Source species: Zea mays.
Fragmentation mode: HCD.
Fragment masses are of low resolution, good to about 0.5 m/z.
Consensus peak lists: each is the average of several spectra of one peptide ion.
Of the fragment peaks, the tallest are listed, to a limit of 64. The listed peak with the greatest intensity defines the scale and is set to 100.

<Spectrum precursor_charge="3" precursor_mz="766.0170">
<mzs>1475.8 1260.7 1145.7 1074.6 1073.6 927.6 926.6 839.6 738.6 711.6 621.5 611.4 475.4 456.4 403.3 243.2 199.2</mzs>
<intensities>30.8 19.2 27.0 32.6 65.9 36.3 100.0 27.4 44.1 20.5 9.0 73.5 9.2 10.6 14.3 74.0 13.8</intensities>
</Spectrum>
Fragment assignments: {"y5": 611.4, "y7 +EV": 839.6, "y8 +S": 926.6, "y9 +F": 1073.6, "y13": 1475.8, "y13++": 738.6, "b2 +EL": 243.2, "y4-H2O": 456.4, "y11-H2O++": 621.5, "y8 isotope": 927.6, "y9 isotope": 1074.6}
Peptide candidates: {"ELVSNDYSEDAFSEVHEIGR": "90%"}
Molecular formula: C98H146N26O38 | Theoretical neutral mass: 2295.0291 Da | Backbone bonds with an ion: 6 of 19